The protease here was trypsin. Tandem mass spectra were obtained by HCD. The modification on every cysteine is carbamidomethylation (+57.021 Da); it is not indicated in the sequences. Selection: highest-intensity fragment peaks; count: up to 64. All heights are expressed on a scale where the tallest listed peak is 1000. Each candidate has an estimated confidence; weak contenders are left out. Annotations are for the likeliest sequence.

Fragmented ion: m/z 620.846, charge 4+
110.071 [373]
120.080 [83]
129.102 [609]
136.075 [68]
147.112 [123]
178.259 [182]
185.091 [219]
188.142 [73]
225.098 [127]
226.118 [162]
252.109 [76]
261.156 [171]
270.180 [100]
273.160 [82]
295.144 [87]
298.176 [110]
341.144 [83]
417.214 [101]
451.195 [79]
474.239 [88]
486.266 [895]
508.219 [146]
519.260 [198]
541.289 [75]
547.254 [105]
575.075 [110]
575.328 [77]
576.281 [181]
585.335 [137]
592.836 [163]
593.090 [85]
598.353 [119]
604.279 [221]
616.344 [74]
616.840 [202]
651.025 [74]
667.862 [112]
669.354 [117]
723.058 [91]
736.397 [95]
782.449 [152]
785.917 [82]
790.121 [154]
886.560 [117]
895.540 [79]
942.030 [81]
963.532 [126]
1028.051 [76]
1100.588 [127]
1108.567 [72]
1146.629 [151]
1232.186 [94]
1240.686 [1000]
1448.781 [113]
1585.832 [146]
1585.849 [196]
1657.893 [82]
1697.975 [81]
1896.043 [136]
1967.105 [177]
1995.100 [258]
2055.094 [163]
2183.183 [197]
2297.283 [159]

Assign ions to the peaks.
147.112 (y1 +K), 261.156 (y2 +N), 486.266 (y4 +PQ), 585.335 (y5 +V), 1108.567 (y9), 1448.781 (y12 +NLL), 1585.849 (y13 +H), 2055.094 (y17), 1028.051 (y17++), 2183.183 (y18 +K), 185.091 (b2 +(ac)-AA), 298.176 (b3 +L), 541.289 (b5 +KD), 669.354 (b6 +Q), 782.449 (b7 +L), 1146.629 (b10 +IHN), 1896.043 (b16), 1995.100 (b17 +V), 129.102 (y1-H2O), 417.214 (y7-H2O++), 270.180 (a3), 1967.105 (a17), 616.344 (prec-H2O++++), 1240.686 (prec++), 110.071 (imm H)

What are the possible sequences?
(ac)-AALKDQLIHNLLKEEHVPQNK 99%

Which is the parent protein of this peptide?
L-lactate dehydrogenase A chain (LDHA, P13491, Oryctolagus cuniculus), residues 2 to 22 (other genes whose proteins hold it: 4).